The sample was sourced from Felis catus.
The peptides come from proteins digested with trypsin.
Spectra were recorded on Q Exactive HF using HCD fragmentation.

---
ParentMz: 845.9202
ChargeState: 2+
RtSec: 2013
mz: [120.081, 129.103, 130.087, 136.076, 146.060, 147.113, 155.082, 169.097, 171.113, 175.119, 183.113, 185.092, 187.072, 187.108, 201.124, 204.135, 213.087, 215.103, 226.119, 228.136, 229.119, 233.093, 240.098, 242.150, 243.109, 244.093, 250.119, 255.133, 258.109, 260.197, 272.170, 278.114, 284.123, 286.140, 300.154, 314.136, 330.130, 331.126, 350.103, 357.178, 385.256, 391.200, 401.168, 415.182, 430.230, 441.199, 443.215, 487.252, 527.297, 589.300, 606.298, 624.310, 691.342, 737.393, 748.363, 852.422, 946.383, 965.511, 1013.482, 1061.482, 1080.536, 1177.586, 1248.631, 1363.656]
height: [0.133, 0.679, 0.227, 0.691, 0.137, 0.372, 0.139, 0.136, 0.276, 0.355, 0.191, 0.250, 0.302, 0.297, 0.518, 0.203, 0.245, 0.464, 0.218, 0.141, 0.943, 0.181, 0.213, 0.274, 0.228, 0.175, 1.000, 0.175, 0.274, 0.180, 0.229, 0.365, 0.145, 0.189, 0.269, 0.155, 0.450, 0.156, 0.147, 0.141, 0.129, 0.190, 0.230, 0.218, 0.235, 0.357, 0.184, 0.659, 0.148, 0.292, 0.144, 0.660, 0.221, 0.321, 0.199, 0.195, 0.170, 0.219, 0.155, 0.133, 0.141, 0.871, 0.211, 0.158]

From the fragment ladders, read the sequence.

The precursor, m/z 845.9202 with charge state 2+, has neutral mass 1689.826 Da.

y series, read from the C-terminus, starting from water plus a proton (19.018):
y1 147.113: +128.095 = K
y2 204.135: +57.022 = G
y4 430.230: +226.095 = a gap that could be E + P
y5 487.252: +57.022 = G
y6 624.310: +137.058 = H
y7 737.393: +113.083 = L/I
y8 852.422: +115.029 = D
y9 965.511: +113.089 = L/I
y10 1080.536: +115.025 = D
y11 1177.586: +97.050 = P
y12 1248.631: +71.045 = A
y13 1363.656: +115.025 = D
The whole peptide (MH+) lies 327.18 above the last y ion, matching a stretch that the mass alone does not identify

b ions, from the N-terminus, starting at a proton (1.007):
b2 229.119: +228.112 = a gap that could be D + L/I, or E + V, or M + P
b4 443.215: +214.096 = a gap that could be D + V

b 229.119 plus y 1363.656 differs from the neutral mass plus two protons by 99.07 = V

What the steps support is <gap 228.112>VDAPDLDLHG<gap 226.095>GK; they leave the rest open. L is written for L/I.

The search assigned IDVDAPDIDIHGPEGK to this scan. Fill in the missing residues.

The gap of 228.112 is ID, calculated 228.111.
The gap of 226.095 is PE, calculated 226.095.
The whole peptide comes to 1689.821 Da, against 1689.826 measured.

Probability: 99%
Fragment matches:
y1: 147.11
y2: 204.14
y4: 430.23
y5: 487.25
y6: 624.31
y7: 737.39
y8: 852.42
y9: 965.51
y10: 1080.54
y11: 1177.59
y11^2: 589.30
y12: 1248.63
y13: 1363.66
b2: 229.12
b4: 443.22
y1-H2O: 129.10
y1-NH3: 130.09
y2-NH3: 187.11
y6-H2O: 606.30
a2: 201.12
DAP internal: 284.12
VDA internal: 286.14
DVD internal: 330.13
DVDA internal: 401.17
PDID internal: 441.20
PDIDIH internal: 691.34